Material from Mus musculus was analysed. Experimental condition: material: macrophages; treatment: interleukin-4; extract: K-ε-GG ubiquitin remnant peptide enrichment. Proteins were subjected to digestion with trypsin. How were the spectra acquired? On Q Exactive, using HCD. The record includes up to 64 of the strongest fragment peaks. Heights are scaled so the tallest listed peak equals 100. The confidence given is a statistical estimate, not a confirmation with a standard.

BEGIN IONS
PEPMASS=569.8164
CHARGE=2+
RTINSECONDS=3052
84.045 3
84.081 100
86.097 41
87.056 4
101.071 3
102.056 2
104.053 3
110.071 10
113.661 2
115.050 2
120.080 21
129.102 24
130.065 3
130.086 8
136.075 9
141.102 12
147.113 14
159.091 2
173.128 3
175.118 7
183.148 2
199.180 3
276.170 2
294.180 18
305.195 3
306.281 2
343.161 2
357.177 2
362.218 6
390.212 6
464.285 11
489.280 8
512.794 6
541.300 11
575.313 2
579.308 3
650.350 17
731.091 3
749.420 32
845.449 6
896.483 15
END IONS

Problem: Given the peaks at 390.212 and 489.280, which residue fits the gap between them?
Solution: Measured gap 99.068 versus residue mass 99.068: a match to valine (V).

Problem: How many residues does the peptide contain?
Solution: The peptide has 9 residues.

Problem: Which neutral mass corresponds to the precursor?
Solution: 1137.618 Da, obtained as 2 × (m/z − 1.00728).

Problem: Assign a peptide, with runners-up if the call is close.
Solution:
1) K(gg)FVADGIFK - very high

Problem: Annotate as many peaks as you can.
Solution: 84.08 is imm(K-NH3) | 86.10 is imm(L/I) | 120.08 is imm(F) | 129.10 is y1-H2O | 130.09 is y1-NH3 | 147.11 is y1 | 276.17 is y2-H2O | 294.18 is y2 | 343.16 is internal VADG | 357.18 is internal ADGI | 362.22 is a2 | 390.21 is b2 | 464.29 is y4 | 489.28 is b3 | 579.31 is y5 | 650.35 is y6 | 749.42 is y7 | 845.45 is b7 | 896.48 is y8

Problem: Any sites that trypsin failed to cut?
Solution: No, none.